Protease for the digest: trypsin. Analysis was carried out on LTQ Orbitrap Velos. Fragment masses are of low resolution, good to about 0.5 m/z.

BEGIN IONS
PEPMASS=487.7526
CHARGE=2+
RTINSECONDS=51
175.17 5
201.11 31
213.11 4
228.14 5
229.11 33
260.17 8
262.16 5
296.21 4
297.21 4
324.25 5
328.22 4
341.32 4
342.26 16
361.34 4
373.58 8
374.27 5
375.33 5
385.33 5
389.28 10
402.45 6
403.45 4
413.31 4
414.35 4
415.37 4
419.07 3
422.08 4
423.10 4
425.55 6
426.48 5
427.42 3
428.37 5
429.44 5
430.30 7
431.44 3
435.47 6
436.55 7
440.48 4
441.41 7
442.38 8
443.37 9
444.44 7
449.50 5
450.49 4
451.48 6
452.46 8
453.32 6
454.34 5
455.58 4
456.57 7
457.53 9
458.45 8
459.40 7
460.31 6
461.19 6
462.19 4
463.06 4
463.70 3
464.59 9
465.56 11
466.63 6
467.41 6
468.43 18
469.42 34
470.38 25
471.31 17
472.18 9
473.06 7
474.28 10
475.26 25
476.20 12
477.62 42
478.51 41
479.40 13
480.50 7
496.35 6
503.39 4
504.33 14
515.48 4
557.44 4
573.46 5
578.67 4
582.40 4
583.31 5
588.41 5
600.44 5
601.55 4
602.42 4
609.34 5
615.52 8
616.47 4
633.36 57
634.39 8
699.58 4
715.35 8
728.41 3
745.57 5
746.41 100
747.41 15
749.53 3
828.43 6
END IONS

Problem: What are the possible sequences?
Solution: DLLEEDIK - 99%

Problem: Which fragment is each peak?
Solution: 746.41 is y6, 633.36 is y5, 229.11 is b2, 201.11 is a2, 471.31 is b4, 342.26 is b3, 747.41 is y6 M+1, 504.33 is y4, 634.39 is y5 M+1, 260.17 is y2, 715.35 is b6, 828.43 is b7, 324.25 is b3-H2O, 582.40 is b5-H2O, 728.41 is y6-H2O

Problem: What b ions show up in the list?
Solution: b2, b3, b4, b6 and b7.

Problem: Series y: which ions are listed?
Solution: y2, y4, y5 and y6.

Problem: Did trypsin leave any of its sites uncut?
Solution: Count: 0.

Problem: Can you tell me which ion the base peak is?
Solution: The identity of the m/z 746.41 peak is y6: the last 6 residues (LEEDIK), charge 1+.